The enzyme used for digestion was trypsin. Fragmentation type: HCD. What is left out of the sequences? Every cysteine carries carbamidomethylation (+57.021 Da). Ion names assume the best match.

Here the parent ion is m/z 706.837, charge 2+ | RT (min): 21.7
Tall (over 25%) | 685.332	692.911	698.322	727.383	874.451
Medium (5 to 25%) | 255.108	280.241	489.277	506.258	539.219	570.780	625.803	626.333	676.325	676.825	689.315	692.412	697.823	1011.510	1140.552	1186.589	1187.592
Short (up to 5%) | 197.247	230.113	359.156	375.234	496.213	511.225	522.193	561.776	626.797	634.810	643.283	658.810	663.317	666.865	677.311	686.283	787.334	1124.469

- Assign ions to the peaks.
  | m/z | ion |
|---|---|
| 375.234 | y3 |
| 489.277 | y4 |
| 626.333 | y5 |
| 727.383 | y6 |
| 874.451 | y7 |
| 1011.510 | y8 |
| 506.258 | y8^2 |
| 1140.552 | y9 |
| 570.780 | y9^2 |
| 634.810 | y10^2 |
| 539.219 | b4 |
| 686.283 | b5 |
| 787.334 | b6 |
| 561.776 | y9-18^2 |
| 625.803 | y10-18^2 |
| 255.108 | b2-18 |
| 522.193 | b4-17 |
| 511.225 | a4 |
| 698.322 | prec-17^2 |

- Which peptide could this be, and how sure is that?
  {"(carb)-TQEHFTHNTVR": "99%"}

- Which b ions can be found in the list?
  b4, b5 and b6.